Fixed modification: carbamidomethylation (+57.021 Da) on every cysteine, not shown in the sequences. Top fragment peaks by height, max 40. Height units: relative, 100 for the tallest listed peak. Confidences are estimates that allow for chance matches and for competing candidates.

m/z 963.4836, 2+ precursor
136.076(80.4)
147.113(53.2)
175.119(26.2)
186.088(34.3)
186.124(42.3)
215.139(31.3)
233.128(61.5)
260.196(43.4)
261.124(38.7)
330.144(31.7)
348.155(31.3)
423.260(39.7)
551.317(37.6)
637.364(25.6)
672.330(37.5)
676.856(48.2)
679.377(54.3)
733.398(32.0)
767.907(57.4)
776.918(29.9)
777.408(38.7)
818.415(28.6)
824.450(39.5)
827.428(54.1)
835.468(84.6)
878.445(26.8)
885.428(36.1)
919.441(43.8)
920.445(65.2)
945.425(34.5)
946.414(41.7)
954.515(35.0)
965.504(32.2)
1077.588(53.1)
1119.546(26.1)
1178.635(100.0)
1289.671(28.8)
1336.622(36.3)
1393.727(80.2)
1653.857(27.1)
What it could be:
1) ANSPYSQTLEGVQQYLK (firm)
Modified residues: none
Chemical formula: C85H132N22O29
Theoretical neutral mass: 1924.9531 Da
Error: -0.2 ppm
Backbone bonds with an ion: 11 of 16
Protein match: GH18 domain-containing protein (NEMVEDRAFT_v1g171613, A7SKK4)
Protein positions: 216-232
Stretches of unproven order: A1-N2, P4-Y5, S6-Q7, L9-E10, G11-V12
Identified fragments:
y(1): 147.113
y(2): 260.196
y(3): 423.260
y(4): 551.317
y(5): 679.377
y(7): 835.468
y(9): 1077.588
y(10): 1178.635
y(12): 1393.727
y(14): 1653.857
y(14)²⁺: 827.428
b(2): 186.088
y(11)-NH3: 1289.671
y(14)-H2O²⁺: 818.415
y(16)-NH3²⁺: 919.441
b(9)-NH3: 945.425
internal TL: 215.139
internal PY-CO: 233.128
internal PY: 261.124
internal SPY-H2O: 330.144
internal SPY: 348.155
imm Y: 136.076

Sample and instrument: This one is from Nematostella vectensis. Proteins were subjected to digestion with trypsin. The instrument was Q Exactive, and the fragmentation method was HCD.